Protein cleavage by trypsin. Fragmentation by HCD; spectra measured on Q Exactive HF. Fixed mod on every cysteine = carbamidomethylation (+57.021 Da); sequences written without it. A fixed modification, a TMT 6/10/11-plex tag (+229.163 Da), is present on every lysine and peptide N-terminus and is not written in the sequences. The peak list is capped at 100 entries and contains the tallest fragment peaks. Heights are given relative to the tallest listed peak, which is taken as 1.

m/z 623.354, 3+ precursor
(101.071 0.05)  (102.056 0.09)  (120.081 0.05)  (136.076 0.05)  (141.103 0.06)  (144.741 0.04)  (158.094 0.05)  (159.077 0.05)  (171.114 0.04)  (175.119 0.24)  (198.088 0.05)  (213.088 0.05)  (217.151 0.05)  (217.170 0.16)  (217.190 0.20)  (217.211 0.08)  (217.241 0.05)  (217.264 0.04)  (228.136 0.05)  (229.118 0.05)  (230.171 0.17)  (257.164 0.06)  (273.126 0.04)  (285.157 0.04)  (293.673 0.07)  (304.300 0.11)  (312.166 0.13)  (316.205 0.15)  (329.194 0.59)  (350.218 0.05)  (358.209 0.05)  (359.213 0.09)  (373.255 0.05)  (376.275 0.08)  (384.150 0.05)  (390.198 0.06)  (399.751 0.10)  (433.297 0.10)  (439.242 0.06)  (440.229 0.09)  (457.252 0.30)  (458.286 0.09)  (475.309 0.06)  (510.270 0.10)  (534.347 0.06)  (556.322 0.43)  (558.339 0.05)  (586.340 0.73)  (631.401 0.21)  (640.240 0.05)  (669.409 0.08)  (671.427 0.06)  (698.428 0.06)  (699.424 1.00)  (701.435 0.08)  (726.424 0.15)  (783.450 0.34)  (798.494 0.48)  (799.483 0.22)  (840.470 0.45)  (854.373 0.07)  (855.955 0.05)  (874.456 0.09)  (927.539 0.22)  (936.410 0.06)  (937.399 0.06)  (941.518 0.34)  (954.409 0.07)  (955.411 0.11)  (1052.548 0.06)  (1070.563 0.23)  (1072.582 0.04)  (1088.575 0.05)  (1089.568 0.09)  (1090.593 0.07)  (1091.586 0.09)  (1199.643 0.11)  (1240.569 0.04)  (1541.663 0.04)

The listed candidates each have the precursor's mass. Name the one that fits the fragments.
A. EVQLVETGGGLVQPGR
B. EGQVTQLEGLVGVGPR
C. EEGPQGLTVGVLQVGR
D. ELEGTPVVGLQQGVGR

Answer: A

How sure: 99%
Peak assignments: immonium Q 101.07, immonium E 102.06, y1-17 158.09, TG internal 159.08, GL internal 171.11, y1 175.12, VQ internal 228.14, VE internal 229.12, intact tag 230.17, GGGL internal 285.16, y3-17 312.17, y3 329.19, b1 359.21, y4-18 439.24, y4-17 440.23, y4 457.25, b2 458.29, y5 556.32, b3 586.34, y6 669.41, a4 671.43, b4 699.42, y7 726.42, y8 783.45, b5 798.49, y9 840.47, b6 927.54, y10 941.52, y11-18 1052.55, y11 1070.56, b10 1199.64